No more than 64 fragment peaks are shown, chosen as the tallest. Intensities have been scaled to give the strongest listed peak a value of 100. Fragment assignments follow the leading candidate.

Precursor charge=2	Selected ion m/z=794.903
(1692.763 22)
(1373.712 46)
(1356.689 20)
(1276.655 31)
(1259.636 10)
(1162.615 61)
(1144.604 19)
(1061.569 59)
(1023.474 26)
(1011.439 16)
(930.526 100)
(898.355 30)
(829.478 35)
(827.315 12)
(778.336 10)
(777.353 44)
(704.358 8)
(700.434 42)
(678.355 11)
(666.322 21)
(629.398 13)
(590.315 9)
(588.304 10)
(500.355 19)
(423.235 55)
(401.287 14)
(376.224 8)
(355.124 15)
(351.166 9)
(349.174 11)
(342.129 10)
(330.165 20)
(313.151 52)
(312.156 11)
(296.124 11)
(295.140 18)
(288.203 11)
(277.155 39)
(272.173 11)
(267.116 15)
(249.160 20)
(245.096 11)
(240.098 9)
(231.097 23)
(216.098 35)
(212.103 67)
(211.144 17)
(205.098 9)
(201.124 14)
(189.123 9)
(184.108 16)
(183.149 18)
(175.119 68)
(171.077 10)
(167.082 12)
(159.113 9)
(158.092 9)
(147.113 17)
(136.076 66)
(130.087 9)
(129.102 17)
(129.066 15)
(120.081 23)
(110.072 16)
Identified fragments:
ion	m/z
y1 +R	175.119
y2 +I	288.203
y3 +I	401.287
y4 +V	500.355
y5 +E	629.398
y6 +A	700.434
y7 +E	829.478
y8 +T	930.526
y9 +M	1061.569
y10 +T	1162.615
y11 +N	1276.655
y12 +P	1373.712
b2 +TN	216.098
b3 +P	313.151
y1-17	158.092
y10-18	1144.604
y11-17	1259.636
y12-17	1356.689
y12-18(2+)	678.355
b3-18	295.140
b3-17	296.124
internal NP-28	184.108
internal NP	212.103
internal TE	231.097
Candidate: TNPNTMTEAEVIIR (near certain, 99%)
PTMs: none; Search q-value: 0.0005; Neutral mass: 1587.791 Da; Cleavage: one end was not made by the enzyme; Order not shown by the fragments: T1-N2

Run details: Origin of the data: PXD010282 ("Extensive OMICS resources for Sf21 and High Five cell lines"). Species in the dataset: Spodoptera frugiperda and Trichoplusia ni. Proteolysis: trypsin. Where isotope peaks gave a fragment's charge, it was converted to its singly charged m/z.